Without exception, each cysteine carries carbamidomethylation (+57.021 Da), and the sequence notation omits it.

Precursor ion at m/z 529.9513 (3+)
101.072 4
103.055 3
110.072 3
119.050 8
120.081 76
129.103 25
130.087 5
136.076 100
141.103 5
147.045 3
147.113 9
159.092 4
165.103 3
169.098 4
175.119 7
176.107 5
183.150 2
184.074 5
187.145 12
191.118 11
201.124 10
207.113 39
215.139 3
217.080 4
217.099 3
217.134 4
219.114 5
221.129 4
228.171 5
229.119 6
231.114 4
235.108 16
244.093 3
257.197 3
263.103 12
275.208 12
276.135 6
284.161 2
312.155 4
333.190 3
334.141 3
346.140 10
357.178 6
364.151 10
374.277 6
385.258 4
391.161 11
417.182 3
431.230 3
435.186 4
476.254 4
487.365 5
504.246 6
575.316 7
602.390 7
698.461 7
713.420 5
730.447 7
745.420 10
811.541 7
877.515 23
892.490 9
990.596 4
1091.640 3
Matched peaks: 147.113 y1 | 275.208 y2 | 374.277 y3 | 487.365 y4 | 602.390 y5 | 730.447 y6 | 877.515 y7 | 990.596 y8 | 1091.640 y9 | 235.108 b2 | 129.103 y1-H2O | 130.087 y1-NH3 | 257.197 y2-H2O | 713.420 y6-NH3 | 217.099 b2-H2O | 207.113 a2 | 187.145 internal-TI-CO | 191.118 internal-AF-CO | 201.124 internal-DI-CO | 215.139 internal-TI | 217.080 internal-DT | 219.114 internal-AF | 228.171 internal-VK | 229.119 internal-DI | 244.093 internal-QD | 263.103 internal-FD | 276.135 internal-FQ | 334.141 internal-AFD | 346.140 internal-FDT-H2O | 357.178 internal-QDI | 364.151 internal-FDT | 391.161 internal-FQD | 435.186 internal-AFDT | 504.246 internal-IFQD | 101.072 immonium Q | 120.081 immonium F | 136.076 immonium Y
Plausible peptides:
#1 YAFDTIFQDIVKK: firm
Modified residues: none | Theoretical neutral mass: 1586.8344 Da | Precursor mass error: -1.5 ppm | Cleavages seen: 10 of 12 | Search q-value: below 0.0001 | Taxon: Neurospora crassa | Order taken from the database: Y1-A2, F3-D4

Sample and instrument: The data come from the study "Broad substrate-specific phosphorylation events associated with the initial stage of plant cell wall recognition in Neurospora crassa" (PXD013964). Derived from Neurospora crassa. Sample details: strain: FGSC 2489; genotype: wild type; medium: Vogel's salts, pre-grown on 2% sucrose; treatment: cellobiose; dose: 0.5%; time: 2 minute. Proteins were digested with trypsin. Instrument: Q Exactive.